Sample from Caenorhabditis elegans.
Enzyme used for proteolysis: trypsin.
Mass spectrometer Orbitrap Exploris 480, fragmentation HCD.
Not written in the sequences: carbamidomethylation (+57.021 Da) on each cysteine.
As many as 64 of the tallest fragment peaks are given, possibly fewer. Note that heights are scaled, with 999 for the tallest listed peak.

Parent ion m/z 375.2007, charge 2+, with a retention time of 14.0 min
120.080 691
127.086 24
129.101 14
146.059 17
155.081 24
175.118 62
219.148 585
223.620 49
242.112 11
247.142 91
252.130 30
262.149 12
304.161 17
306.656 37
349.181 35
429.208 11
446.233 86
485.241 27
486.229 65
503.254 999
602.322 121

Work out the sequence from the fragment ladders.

Precursor neutral mass is 748.387 Da (m/z 375.2007, charge state 2+).

y ladder from the C-terminus, baseline water + proton = 19.018:
y1 175.118: +156.100 = R
y2 262.149: +87.031 = S
y3 349.181: +87.032 = S
y4 446.233: +97.052 = P
y5 503.254: +57.021 = G
y6 602.322: +99.068 = V
What is left from the last y ion to MH+: 147.07 = F

b series read N-terminus first; origin at a proton (1.007):
b2 247.142: +246.135 = possibly F + V
b3 304.161: +57.019 = G

The peptide that matches is FVGPSSR, with a calculated mass of 748.387 Da.

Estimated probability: 0.99
Peak annotations: 503.254 [y5]; 120.080 [imm. F]; 219.148 [a2]; 602.322 [y6]; 247.142 [b2]; 446.233 [y4]; 486.229 [y5-17]; 175.118 [y1]; 223.620 [y4^2+]; 349.181 [y3]; 252.130 [y5^2+]; 485.241 [y5-18]; 127.086 [internal-GP-28]; 155.081 [internal-GP]; 304.161 [b3]; 262.149 [y2]; 242.112 [internal-GPS]; 429.208 [y4-17]